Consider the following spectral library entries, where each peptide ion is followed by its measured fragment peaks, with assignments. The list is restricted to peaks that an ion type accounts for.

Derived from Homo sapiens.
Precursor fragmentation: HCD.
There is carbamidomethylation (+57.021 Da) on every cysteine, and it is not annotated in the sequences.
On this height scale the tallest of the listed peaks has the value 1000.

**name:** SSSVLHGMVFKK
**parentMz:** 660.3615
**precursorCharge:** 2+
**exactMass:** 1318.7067
110.07 / 298 immonium H
120.08 / 220 immonium F
129.10 / 1000 y1-H2O+
130.09 / 264 y1-NH3+
147.11 / 340 y1+
157.06 / 122 b2-H2O+
244.09 / 614 b3-H2O+
275.21 / 100 y2+
288.14 / 111 int(GMV)
326.13 / 114 int(HGM)
343.16 / 259 b4-H2O+
361.17 / 92 b4+
422.28 / 129 y3+
423.74 / 103 y7++
425.20 / 221 int(HGMV)
583.32 / 94 a6+
611.32 / 127 b6+
668.34 / 148 b7+
709.41 / 440 y6+
799.38 / 231 b8+
846.47 / 472 y7+
880.44 / 90 b9-H2O+
898.45 / 215 b9+
959.56 / 255 y8+
1045.52 / 129 b10+
ID confidence: 0.99

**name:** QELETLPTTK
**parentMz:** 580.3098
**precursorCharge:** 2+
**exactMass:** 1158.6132
129.10 / 46 y1-H2O+
130.09 / 37 y1-NH3+
147.11 / 142 y1+
215.14 / 89 int(TL)
230.11 / 116 a2+
230.15 / 100 y2-H2O+
240.10 / 269 b2-H2O+
241.08 / 106 b2-NH3+
243.13 / 174 int(EL)
248.16 / 203 y2+
258.11 / 118 b2+
282.14 / 85 int(PTT-H2O)
300.15 / 43 int(PTT)
349.21 / 83 y3+
353.18 / 98 b3-H2O+
354.16 / 135 b3-NH3+
371.19 / 51 b3+
428.25 / 260 y4-H2O+
446.26 / 1000 y4+
482.22 / 95 b4-H2O+
559.35 / 175 y5+
571.31 / 441 prec-H2O++
642.38 / 38 y6-H2O+
660.39 / 396 y6+
696.36 / 166 b6-H2O+
771.42 / 145 y7-H2O+
789.43 / 233 y7+
902.52 / 233 y8+
ID confidence: 0.99

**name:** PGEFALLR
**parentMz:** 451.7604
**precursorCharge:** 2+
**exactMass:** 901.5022
120.08 / 76 immonium F
127.09 / 114 a2+
155.08 / 321 b2+
157.11 / 13 y1-H2O+
158.09 / 46 y1-NH3+
175.12 / 269 y1+
185.13 / 20 int(AL)
187.07 / 19 int(GE)
191.12 / 14 int(FA-CO)
199.18 / 43 int(LL-CO)
219.11 / 33 int(FA)
227.18 / 28 int(LL)
249.12 / 13 int(EF-CO)
256.13 / 50 a3+
271.18 / 88 y2-NH3+
277.12 / 27 int(EF)
284.12 / 215 b3+
288.20 / 77 y2+
330.15 / 19 int(EFA-H2O)
332.20 / 52 int(FAL)
334.14 / 64 int(GEF)
348.16 / 26 int(EFA)
384.26 / 55 y3-NH3+
401.29 / 100 y3+
403.20 / 25 a4+
405.18 / 57 int(GEFA)
431.19 / 37 b4+
455.30 / 24 y4-NH3+
472.33 / 279 y4+
474.24 / 17 a5+
502.23 / 20 b5+
602.37 / 25 y5-NH3+
619.39 / 529 y5+
730.43 / 51 y6-H2O+
748.44 / 285 y6+
787.45 / 65 y7-H2O+
805.46 / 1000 y7+
ID confidence: 0.99

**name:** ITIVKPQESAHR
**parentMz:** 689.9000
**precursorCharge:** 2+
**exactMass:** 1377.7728
175.12 / 127 y1+
187.14 / 23 a2+
197.13 / 28 b2-H2O+
215.14 / 116 b2+
228.17 / 102 int(VK)
310.21 / 273 b3-H2O+
328.22 / 94 b3+
399.30 / 27 a4+
412.70 / 30 y7++
427.29 / 84 b4+
470.25 / 41 y4+
476.75 / 204 y8++
526.29 / 73 y9++
582.83 / 37 y10++
599.30 / 22 y5+
633.35 / 36 y11++
824.40 / 1000 y7+
952.50 / 253 y8+
1051.58 / 162 y9+
1164.64 / 27 y10+
ID confidence: 0.99

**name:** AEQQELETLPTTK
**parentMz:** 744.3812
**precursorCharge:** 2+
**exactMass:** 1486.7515
129.10 / 21 y1-H2O+
130.09 / 16 y1-NH3+
147.11 / 26 y1+
173.09 / 108 a2+
199.11 / 17 int(PT)
201.09 / 144 b2+
230.15 / 81 y2-H2O+
240.10 / 232 int(EQ-H2O)
243.13 / 15 int(EL)
248.16 / 125 y2+
257.12 / 88 int(QQ)
258.11 / 54 int(EQ)
282.14 / 70 int(PTT-H2O)
300.15 / 18 int(PTT)
311.13 / 24 b3-H2O+
326.17 / 47 int(LET-H2O)
329.15 / 77 b3+
331.20 / 18 y3-H2O+
344.18 / 16 int(LET)
349.21 / 60 y3+
368.16 / 62 int(EQQ-H2O)
386.17 / 45 int(EQQ)
428.25 / 228 y4-H2O+
440.18 / 19 b4-NH3+
446.26 / 1000 y4+
559.34 / 110 y5+
569.22 / 25 b5-NH3+
571.30 / 20 y10-H2O++
586.24 / 47 b5+
635.33 / 136 y11-H2O++
660.39 / 194 y6+
681.31 / 17 b6-H2O+
771.43 / 52 y7-H2O+
789.43 / 230 y7+
902.51 / 211 y8+
1013.55 / 24 y9-H2O+
1031.56 / 132 y9+
1142.60 / 75 y10-NH3+
1159.61 / 46 y10+
ID confidence: 0.99

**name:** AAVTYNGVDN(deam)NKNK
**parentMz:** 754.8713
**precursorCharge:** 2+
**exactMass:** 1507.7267
129.10 / 1000 y1-H2O+
136.08 / 137 immonium Y
143.08 / 102 b2+
242.15 / 368 b3+
261.16 / 365 y2+
325.19 / 426 b4-H2O+
343.20 / 349 b4+
389.25 / 114 y3+
488.25 / 127 b5-H2O+
503.29 / 365 y4+
575.26 / 100 y10-NH3++
618.32 / 421 y5+
634.31 / 374 y11++
683.83 / 148 y12++
733.35 / 294 y6+
832.42 / 137 y7+
871.44 / 106 y8-H2O+
889.44 / 645 y8+
986.46 / 125 y9-NH3+
1003.48 / 563 y9+
1166.54 / 508 y10+
1267.60 / 823 y11+
ID confidence: 0.95